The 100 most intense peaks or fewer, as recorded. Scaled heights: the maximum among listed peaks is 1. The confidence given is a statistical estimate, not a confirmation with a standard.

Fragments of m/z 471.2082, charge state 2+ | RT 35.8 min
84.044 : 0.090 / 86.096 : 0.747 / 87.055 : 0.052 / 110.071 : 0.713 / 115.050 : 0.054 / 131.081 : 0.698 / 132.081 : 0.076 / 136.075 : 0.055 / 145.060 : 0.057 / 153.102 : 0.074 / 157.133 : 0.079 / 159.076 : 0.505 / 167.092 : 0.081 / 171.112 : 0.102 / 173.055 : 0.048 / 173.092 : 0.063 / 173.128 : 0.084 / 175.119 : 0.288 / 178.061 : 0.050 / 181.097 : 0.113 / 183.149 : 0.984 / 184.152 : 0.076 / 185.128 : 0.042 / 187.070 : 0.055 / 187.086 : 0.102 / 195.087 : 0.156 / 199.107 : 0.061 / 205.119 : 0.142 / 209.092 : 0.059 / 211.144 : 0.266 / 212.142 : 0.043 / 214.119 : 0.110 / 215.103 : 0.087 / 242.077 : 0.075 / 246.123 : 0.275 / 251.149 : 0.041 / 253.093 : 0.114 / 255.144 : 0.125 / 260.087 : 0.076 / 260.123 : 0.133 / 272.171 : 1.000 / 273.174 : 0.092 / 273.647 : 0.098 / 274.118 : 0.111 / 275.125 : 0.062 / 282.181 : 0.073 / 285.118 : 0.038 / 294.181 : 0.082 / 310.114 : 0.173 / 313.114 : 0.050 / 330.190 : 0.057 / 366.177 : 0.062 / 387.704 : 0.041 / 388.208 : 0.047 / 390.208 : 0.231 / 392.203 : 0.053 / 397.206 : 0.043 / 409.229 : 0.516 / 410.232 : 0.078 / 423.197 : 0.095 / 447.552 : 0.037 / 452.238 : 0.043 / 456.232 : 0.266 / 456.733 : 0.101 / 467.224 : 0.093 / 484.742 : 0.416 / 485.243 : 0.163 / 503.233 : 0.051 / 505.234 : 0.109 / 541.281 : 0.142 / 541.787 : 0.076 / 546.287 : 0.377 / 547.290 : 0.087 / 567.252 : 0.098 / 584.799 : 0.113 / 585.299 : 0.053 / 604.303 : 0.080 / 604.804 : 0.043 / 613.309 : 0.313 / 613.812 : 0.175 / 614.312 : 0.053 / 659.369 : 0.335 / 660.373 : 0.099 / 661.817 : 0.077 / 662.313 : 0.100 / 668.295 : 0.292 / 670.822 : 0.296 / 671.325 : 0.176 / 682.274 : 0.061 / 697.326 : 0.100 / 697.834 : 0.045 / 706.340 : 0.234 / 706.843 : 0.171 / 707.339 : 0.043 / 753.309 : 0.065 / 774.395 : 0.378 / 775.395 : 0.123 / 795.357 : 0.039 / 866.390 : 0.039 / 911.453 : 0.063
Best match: SWYDAGSR - toss-up, 50%
Assignments: 136.075 = immonium Y; 175.119 = y1; 246.123 = a2; 274.118 = b2; 390.208 = y4; 505.234 = y5; 668.295 = y6

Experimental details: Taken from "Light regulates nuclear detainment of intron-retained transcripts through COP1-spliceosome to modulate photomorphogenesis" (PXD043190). Sample from Arabidopsis thaliana. Sample conditions: genotype: DCS2 overexpression (YFP tag); treatment: immunoprecipitation bait DCS2 (YFP tag). Protease for the digest: trypsin. How were the spectra acquired? On Orbitrap Fusion, using HCD.